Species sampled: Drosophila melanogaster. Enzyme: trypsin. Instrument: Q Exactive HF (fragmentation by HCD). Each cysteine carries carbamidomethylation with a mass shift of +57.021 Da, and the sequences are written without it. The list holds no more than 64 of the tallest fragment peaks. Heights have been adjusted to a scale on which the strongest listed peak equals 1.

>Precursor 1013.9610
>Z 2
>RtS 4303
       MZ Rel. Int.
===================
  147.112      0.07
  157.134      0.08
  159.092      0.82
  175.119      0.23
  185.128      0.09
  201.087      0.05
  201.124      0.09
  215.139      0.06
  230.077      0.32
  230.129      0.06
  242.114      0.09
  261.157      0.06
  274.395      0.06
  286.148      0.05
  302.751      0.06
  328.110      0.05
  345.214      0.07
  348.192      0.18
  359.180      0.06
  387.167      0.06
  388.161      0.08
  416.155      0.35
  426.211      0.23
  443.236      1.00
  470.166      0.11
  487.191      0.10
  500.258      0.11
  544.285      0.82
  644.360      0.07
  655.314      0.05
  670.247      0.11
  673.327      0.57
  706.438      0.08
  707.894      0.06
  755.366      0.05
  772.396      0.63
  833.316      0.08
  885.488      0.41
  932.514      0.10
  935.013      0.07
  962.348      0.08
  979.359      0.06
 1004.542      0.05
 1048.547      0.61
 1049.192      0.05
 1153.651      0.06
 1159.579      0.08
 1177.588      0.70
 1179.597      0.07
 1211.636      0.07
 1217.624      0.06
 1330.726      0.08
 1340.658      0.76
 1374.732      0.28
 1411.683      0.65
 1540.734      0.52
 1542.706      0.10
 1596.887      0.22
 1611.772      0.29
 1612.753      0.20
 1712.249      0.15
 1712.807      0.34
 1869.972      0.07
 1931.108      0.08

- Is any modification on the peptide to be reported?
  No, there is none to report.

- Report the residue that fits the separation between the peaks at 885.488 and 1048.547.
  Observed 163.059, residue mass 163.063, matched to tyrosine (Y).

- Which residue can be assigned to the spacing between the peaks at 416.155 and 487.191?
  Peak-to-peak difference 71.036; matches alanine (A), residue mass 71.037.

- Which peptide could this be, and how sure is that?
  1. DNWAEAYEYLVETPGNR, probability 0.99

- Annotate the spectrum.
  159.092 (imm(W)); 175.119 (y1); 201.087 (int. AE); 230.077 (b2); 387.167 (int. WAE); 388.161 (a3); 416.155 (b3); 426.211 (y4-NH3); 443.236 (y4); 470.166 (b4-NH3); 487.191 (b4); 544.285 (y5); 655.314 (y6-H2O); 670.247 (b6-NH3); 673.327 (y6); 755.366 (y7-NH3); 772.396 (y7); 833.316 (b7-NH3); 885.488 (y8); 962.348 (b8-NH3); 1048.547 (y9); 1159.579 (y10-H2O); 1177.588 (y10); 1340.658 (y11); 1411.683 (y12); 1540.734 (y13); 1611.772 (y14)